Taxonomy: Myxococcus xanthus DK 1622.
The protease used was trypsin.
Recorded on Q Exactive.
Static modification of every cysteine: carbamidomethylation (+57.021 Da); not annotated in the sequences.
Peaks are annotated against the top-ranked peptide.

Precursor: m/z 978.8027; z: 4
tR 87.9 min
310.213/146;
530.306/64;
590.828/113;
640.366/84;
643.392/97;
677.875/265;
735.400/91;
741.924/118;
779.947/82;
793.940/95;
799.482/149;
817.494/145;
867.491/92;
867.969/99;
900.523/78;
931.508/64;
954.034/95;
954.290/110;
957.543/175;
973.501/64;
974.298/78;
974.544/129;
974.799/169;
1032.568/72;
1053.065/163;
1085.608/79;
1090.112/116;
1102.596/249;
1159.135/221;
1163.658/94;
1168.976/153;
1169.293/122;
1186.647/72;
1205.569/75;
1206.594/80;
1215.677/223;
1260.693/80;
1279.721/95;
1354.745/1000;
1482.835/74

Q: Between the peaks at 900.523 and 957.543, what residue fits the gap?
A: Observed difference: 57.020. Matching residue: glycine (G). Residue mass: 57.021.

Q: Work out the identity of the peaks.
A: y6 530.306, y7 643.392, y9 799.482, y10 900.523, y11 957.543, y12 1085.608, y13 1186.647, y15 1354.745, y15++ 677.875, y16 1482.835, y16++ 741.924, y23++ 1090.112, y24++ 1163.658, y26++ 1260.693, y31+++ 1032.568, y38++++ 954.034, b3 310.213, b8 817.494, b11++ 590.828, b12 1279.721, b12++ 640.366, b15++ 793.940, b16++ 867.491, b18++ 931.508, b20++ 1053.065, b21++ 1102.596, b21+++ 735.400, b22++ 1159.135, b23++ 1215.677, parent-H2O++++ 974.298, parent-NH3++++ 974.544, y38++++ iso1 954.290, parent-NH3++++ iso1 974.799

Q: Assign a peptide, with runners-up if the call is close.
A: VPLVGHTIPHEVLGHFGAGWVLLKPATQGTGVIAGGAVR
How sure: confident